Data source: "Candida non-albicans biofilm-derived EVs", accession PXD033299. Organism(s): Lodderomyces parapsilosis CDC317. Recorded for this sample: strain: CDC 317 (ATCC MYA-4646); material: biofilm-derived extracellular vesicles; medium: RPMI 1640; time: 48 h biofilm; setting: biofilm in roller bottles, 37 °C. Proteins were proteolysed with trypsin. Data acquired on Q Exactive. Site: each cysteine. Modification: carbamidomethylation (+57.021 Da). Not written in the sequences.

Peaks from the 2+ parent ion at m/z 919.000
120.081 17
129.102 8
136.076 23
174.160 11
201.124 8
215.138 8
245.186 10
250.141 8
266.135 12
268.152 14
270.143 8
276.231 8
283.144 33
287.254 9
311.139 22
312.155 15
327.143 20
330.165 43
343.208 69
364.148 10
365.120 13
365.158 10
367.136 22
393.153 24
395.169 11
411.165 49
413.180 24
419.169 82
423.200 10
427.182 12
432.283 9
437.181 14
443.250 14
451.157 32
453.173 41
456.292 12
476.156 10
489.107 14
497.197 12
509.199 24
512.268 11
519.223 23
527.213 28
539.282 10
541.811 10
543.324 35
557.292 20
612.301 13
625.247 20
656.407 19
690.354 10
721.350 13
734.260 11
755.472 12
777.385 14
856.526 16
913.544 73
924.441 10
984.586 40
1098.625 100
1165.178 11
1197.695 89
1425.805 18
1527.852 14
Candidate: YFTDIVNAGTVISIPAR
Assignment confidence: firm, 99%
Runners-up: none in contention
PTMs: none
Molecular formula: C84H133N21O25
Share of listed intensity explained: 51%
Bonds covered: 13 of 16
Neutral mass: 1835.985 Da
Order taken from the database: Y1-F2, P15-R17
Assignments: 1098.625 (y11); 1197.695 (y12); 913.544 (y9); 343.208 (y3); 330.165 (internal TDI); 984.586 (y10); 543.324 (y5); 283.144 (a2); 527.213 (b4); 509.199 (b4-H2O); 136.076 (Imm-Y); 311.139 (b2); 656.407 (y6); 1425.805 (y14); 120.081 (Imm-F); 856.526 (y8); 312.155 (internal TDI-H2O); 721.350 (b6-H2O); 755.472 (y7); 456.292 (y4); 924.441 (b8); 364.148 (internal FTD); 201.124 (internal TV)